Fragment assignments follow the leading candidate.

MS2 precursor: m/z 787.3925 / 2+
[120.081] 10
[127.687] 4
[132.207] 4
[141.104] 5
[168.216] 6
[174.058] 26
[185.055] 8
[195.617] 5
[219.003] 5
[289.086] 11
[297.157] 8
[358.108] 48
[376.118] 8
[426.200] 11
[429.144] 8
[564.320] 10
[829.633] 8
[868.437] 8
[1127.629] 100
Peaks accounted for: y10 = 1127.629 | y10++ = 564.320 | b1 +[Acetyl]-M = 174.058 | b2 +D = 289.086 | b3 +S = 376.118 | b3-H2O = 358.108 | b4-H2O = 429.144 | int. PAQ = 297.157 | int. PAQE = 426.200
Putative peptide: [Acetyl]-MDSAPAQEVTELLK
Estimated probability: 0.90
Matched intensity: 79%; Bonds covered: 4 of 13; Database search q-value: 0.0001; Observed mass: 1572.770 Da; Order not fixed by the main ion series: P5-K14

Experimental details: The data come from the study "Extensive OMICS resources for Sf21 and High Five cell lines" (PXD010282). The study covers Spodoptera frugiperda and Trichoplusia ni. Sample conditions: strain: High Five; material: cells; extract: tryptic peptides, high pH reversed-phase prefractionated; method: MaxQuant Andromeda peak list, HCD FTMS. Proteins were cut into peptides with trypsin. The software merged each recognised isotope cluster into one peak at charge 1.